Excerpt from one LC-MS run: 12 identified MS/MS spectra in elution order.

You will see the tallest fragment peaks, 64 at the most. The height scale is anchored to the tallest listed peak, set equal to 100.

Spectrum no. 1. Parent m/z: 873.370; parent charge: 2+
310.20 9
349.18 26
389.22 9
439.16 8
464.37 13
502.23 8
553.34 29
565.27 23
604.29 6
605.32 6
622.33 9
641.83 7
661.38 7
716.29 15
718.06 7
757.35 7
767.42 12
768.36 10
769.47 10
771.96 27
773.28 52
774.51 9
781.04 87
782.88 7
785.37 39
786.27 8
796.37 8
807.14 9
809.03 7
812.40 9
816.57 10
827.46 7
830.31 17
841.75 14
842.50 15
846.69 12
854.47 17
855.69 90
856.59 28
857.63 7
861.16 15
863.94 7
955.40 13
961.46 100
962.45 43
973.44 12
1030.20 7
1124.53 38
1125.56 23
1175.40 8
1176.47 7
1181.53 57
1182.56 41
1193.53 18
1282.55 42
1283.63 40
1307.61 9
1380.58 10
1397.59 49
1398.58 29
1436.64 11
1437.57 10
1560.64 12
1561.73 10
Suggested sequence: NAYDTGYSTGYNEYK, probability 0.99
Chemical formula: C77H104N18O29
Neutral mass: 1744.725 Da
What each peak is:
310.20: y2
439.16: y3
553.34: y4
716.29: y5
773.28: y6
961.46: y8
1124.53: y9
1181.53: y10
1282.55: y11
641.83: y11^2
1397.59: y12
1560.64: y13
781.04: y13^2
816.57: y14^2
349.18: b3
464.37: b4
565.27: b5
622.33: b6
785.37: b7
973.44: b9
1193.53: b11
1307.61: b12
1436.64: b13
1380.58: y12-17
771.96: y13-18^2
604.29: b6-18
605.32: b6-17
767.42: b7-18
955.40: b9-18
1175.40: b11-18
757.35: a7
786.27: b7 isotope
962.45: y8 isotope
1125.56: y9 isotope
1182.56: y10 isotope
1283.63: y11 isotope
1398.58: y12 isotope
1437.57: b13 isotope
1561.73: y13 isotope

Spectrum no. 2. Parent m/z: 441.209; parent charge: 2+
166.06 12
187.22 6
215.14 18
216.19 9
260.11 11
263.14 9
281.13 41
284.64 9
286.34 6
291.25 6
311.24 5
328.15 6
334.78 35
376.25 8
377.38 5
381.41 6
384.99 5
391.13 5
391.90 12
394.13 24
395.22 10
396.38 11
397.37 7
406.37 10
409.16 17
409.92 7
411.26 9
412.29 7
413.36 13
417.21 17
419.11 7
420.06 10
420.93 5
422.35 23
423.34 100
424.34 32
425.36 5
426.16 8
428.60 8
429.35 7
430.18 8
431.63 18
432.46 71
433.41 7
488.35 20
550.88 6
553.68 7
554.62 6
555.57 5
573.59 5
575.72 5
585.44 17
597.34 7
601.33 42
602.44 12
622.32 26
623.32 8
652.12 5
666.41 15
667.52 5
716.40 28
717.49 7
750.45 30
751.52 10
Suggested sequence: MKDLLDM(ox), probability 0.99
Chemical formula: C36H64N8O13S2
Neutral mass: 880.403 Da
What each peak is:
166.06: y1
281.13: y2
394.13: y3
622.32: y5
750.45: y6
260.11: b2
488.35: b4
601.33: b5
716.40: b6
263.14: y2-18
432.46: precursor-18^2
602.44: b5 isotope
623.32: y5 isotope
717.49: b6 isotope
751.52: y6 isotope

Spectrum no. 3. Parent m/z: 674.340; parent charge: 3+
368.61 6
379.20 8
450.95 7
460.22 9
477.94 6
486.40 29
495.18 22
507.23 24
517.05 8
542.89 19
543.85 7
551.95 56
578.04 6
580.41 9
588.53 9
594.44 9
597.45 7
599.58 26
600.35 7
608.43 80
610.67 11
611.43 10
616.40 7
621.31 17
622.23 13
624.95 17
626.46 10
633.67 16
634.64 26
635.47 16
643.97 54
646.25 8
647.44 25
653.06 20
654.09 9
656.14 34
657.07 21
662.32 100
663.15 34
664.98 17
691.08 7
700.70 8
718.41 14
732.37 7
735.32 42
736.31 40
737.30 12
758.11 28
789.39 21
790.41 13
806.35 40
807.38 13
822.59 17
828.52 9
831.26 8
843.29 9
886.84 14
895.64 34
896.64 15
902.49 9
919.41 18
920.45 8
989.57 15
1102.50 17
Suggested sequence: M(ox)RVNTNVSALIANNQM(ox)GR, probability 0.99
Chemical formula: C80H141N29O28S2
Neutral mass: 2019.998 Da
What each peak is:
379.20: y3
507.23: y4
621.31: y5
735.32: y6
368.61: y6^2
806.35: y7
919.41: y8
517.05: y9^2
732.37: b6
989.57: b9
495.18: b9^2
1102.50: b10
551.95: b10^2
608.43: b11^2
643.97: b12^2
758.11: b14^2
895.64: b16^2
486.40: b9-18^2
542.89: b10-18^2
460.22: y8^2 or b8^2
807.38: y7 isotope
920.45: y8 isotope

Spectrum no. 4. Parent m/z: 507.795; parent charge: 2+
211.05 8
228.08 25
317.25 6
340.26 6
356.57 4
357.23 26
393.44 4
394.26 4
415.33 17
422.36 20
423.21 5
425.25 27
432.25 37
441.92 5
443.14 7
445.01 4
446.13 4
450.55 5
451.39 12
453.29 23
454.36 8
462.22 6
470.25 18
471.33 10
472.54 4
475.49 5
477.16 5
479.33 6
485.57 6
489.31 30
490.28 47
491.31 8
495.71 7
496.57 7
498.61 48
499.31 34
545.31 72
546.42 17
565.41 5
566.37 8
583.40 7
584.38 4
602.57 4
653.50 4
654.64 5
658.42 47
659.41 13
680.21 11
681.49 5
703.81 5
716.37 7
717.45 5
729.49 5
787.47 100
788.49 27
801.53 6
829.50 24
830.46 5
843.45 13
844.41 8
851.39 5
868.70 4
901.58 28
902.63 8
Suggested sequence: INELIDVAK, probability 0.99
Chemical formula: C45H79N11O15
Neutral mass: 1013.575 Da
What each peak is:
317.25: y3
432.25: y4
545.31: y5
658.42: y6
787.47: y7
394.26: y7^2
901.58: y8
451.39: y8^2
228.08: b2
357.23: b3
470.25: b4
583.40: b5
211.05: b2-17
340.26: b3-17
453.29: b4-17
565.41: b5-18
566.37: b5-17
851.39: b8-17
498.61: precursor-18^2
454.36: b4-17 isotope
546.42: y5 isotope
659.41: y6 isotope
788.49: y7 isotope
902.63: y8 isotope

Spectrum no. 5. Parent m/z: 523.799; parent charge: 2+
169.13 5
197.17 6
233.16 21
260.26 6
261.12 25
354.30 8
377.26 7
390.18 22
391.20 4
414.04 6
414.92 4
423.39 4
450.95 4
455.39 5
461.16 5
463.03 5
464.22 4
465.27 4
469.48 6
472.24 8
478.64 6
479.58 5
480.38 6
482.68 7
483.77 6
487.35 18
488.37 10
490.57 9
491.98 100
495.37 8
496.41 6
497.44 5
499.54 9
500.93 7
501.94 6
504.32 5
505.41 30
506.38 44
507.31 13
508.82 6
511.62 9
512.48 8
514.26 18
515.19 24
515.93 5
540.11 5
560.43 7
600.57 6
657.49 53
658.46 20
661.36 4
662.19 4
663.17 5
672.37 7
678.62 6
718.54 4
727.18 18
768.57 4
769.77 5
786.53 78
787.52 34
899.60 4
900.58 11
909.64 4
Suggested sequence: M(ox)LEGINLIK, probability 0.99
Chemical formula: C46H83N11O14S
Neutral mass: 1045.583 Da
What each peak is:
260.26: y2
487.35: y4
657.49: y6
786.53: y7
899.60: y8
261.12: b2
390.18: b3
560.43: b5
900.58: b8
768.57: y7-18
233.16: a2
391.20: b3 isotope
658.46: y6 isotope

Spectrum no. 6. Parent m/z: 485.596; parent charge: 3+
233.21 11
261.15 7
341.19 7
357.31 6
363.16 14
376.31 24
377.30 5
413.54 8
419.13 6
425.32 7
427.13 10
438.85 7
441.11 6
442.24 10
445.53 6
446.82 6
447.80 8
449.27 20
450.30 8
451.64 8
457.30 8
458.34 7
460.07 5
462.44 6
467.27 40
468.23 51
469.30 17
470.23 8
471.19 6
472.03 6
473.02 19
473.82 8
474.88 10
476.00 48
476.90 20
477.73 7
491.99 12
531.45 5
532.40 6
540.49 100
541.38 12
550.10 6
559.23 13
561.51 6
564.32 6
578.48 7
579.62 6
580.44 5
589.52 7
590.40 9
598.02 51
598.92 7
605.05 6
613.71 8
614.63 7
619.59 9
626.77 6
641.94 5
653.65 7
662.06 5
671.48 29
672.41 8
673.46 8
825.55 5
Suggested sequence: LFDPHAAINISTR, probability 0.99
Chemical formula: C65H103N19O19
Neutral mass: 1453.766 Da
What each peak is:
363.16: y3
476.00: y4
491.99: y9^2
540.49: y10^2
598.02: y11^2
671.48: y12^2
261.15: b2
473.02: b4
341.19: b6^2
233.21: a2
590.40: y5 or b11^2
476.90: y4 isotope

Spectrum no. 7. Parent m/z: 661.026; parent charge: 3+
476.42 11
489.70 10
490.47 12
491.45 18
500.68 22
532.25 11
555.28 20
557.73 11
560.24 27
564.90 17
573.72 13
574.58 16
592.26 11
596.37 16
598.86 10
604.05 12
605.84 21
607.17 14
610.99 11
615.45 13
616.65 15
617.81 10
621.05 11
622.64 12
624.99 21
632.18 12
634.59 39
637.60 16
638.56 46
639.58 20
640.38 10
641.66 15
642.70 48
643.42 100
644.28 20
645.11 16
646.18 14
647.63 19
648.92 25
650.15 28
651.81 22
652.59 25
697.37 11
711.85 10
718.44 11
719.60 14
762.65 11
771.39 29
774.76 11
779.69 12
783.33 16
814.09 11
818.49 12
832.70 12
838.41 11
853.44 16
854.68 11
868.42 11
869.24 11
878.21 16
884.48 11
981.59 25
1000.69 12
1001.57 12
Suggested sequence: LIEANAAAVM(ox)PLGAPIGSNR, probability 0.90
Chemical formula: C85H145N25O27S
Neutral mass: 1980.056 Da
What each peak is:
643.42: y6
771.39: y8
884.48: y9
981.59: y10
491.45: y10^2
564.90: y11^2
650.15: y13^2
878.21: y18^2
853.44: b9
634.59: b13^2
718.44: b15^2
644.28: y6 isotope

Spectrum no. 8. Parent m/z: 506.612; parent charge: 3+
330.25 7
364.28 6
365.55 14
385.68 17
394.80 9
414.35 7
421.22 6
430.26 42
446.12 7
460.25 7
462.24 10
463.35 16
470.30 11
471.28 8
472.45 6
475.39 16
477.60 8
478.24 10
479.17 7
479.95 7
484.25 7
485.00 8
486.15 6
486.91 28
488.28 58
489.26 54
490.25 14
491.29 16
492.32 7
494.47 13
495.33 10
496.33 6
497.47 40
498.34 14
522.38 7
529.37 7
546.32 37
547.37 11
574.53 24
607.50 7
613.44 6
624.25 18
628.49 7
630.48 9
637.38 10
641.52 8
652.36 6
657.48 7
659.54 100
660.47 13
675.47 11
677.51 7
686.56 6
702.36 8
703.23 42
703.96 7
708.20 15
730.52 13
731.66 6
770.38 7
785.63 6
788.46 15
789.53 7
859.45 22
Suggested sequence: M(ox)IETPSIALANTIK, probability 0.90
Chemical formula: C66H116N16O22S
Neutral mass: 1516.814 Da
What each peak is:
475.39: y4
546.32: y5
659.54: y6
730.52: y7
491.29: b4
675.47: b6
788.46: b7
394.80: b7^2
859.45: b8
430.26: b8^2
486.91: b9^2
522.38: b10^2
529.37: y5-17
492.32: b4 isotope
547.37: y5 isotope
660.47: y6 isotope
731.66: y7 isotope
789.53: b7 isotope

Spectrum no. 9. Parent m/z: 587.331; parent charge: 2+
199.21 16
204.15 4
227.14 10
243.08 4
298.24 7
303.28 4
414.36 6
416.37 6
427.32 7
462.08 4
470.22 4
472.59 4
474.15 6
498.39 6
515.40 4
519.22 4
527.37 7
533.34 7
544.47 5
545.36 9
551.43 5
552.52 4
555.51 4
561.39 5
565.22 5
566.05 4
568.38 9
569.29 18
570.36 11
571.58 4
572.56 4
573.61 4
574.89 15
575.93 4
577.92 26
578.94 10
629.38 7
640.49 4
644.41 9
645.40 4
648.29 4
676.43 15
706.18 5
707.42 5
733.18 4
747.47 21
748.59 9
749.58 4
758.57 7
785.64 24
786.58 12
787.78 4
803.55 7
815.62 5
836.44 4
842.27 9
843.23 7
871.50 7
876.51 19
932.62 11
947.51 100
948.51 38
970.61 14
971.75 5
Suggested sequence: LIAEAMEIVGK, probability 0.99
Chemical formula: C52H92N12O16S
Neutral mass: 1172.647 Da
What each peak is:
204.15: y2
303.28: y3
416.37: y4
545.36: y5
676.43: y6
747.47: y7
876.51: y8
947.51: y9
227.14: b2
298.24: b3
427.32: b4
498.39: b5
629.38: b6
758.57: b7
871.50: b8
970.61: b9
527.37: y5-18
199.21: a2
748.59: y7 isotope
948.51: y9 isotope
971.75: b9 isotope

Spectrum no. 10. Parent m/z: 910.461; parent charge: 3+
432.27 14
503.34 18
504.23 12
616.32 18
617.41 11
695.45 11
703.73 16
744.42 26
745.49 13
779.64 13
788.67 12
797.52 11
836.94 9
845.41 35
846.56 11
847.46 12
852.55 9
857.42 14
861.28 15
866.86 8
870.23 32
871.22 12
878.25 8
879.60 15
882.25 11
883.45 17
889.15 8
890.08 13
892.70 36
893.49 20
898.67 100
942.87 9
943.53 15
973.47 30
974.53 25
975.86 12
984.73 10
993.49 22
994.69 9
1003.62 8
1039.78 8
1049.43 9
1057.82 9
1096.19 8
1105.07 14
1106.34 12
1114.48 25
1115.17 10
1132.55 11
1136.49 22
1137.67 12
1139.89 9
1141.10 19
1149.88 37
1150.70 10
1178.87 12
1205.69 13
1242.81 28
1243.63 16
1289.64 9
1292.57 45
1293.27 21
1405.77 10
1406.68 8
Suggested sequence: SGVSGIDKITNFDASTYQTQIAGEVK, probability 0.99
Chemical formula: C118H189N31O43
Neutral mass: 2728.361 Da
What each peak is:
432.27: y4
503.34: y5
845.41: y8
973.47: y9
1136.49: y10
1115.17: y20^2
1293.27: y24^2
857.42: b9
1405.77: b14
797.52: b16^2
942.87: b18^2
1149.88: b22^2
1242.81: b24^2
1292.57: b25^2
1105.07: b21-18^2
616.32: y6 or b7
744.42: y7 or b8
993.49: b19^2 or y18^2
1057.82: y19^2 or b20^2
846.56: y8 isotope
1137.67: y10 isotope
1406.68: b14 isotope

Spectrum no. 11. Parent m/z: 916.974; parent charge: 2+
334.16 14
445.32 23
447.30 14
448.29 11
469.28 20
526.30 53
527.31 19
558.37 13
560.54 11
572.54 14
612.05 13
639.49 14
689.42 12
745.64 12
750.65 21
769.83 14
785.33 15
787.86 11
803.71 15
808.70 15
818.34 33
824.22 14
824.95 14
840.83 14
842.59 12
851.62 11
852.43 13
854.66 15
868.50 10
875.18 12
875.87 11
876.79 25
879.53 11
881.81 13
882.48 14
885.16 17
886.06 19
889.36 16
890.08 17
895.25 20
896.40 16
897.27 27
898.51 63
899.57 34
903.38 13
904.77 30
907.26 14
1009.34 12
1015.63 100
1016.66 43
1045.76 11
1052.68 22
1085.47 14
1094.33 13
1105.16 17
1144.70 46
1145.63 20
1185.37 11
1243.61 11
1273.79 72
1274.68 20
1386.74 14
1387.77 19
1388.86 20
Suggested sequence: DAFLIEEPM(ox)AAAIGAGLK, probability 0.90
Chemical formula: C82H133N19O26S
Neutral mass: 1831.933 Da
What each peak is:
445.32: y5
558.37: y6
1015.63: y11
1144.70: y12
1273.79: y13
1386.74: y14
750.65: y15^2
824.22: y16^2
334.16: b3
447.30: b4
560.54: b5
689.42: b6
818.34: b7
1388.86: b13
1016.66: y11 isotope
1145.63: y12 isotope
1274.68: y13 isotope

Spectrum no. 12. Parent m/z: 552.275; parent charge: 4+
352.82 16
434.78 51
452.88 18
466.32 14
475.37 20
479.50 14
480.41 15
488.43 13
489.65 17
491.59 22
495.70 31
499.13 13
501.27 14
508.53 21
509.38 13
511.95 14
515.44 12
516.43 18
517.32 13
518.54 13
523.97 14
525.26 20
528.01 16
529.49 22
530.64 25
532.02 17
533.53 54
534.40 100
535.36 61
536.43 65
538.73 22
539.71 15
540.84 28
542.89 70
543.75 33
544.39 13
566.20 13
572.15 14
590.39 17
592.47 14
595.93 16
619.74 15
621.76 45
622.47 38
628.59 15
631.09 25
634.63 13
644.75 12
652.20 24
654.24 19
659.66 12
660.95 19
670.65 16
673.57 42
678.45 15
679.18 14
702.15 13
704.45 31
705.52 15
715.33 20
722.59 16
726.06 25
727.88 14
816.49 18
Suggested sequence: QVVSVATAM(ox)IPFLENDDANR, probability 0.90
Chemical formula: C94H152N26O33S
Neutral mass: 2205.071 Da
What each peak is:
475.37: y4
590.39: y5
704.45: y6
595.93: y10^2
726.06: y12^2
631.09: b12^2
705.52: y6 isotope

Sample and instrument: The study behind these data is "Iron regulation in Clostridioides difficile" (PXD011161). Organism of origin: Clostridioides difficile 050-P50-2011. The study examines how Clostridioides difficile adapts to iron limitation and what role the ferric uptake regulator Fur plays, using transcriptomics, proteomics and metabolomics. Wild type and a fur mutant were grown in minimal medium with low (0.2 µM) or high (15 µM) iron and harvested in exponential phase. Cells lysed by sonication in urea/thiourea/CHAPS buffer, acetone precipitation, SDS-PAGE with lanes cut into 10 slices, in-gel trypsin digestion; nanoLC (self-packed C18, 80 min acetic acid/acetonitrile gradient) on an Orbitrap Elite. The sample: material: cells (cytoplasmic proteome); genotype: wild type; treatment: low iron; dose: 0.2 µM iron; time: exponential growth phase; medium: Clostridium difficile minimal medium (CDMM). Digestion enzyme: trypsin. Mass spectrometer LTQ Orbitrap Elite, fragmentation CID. Low-resolution MS/MS; allow 0.5 m/z on fragment masses.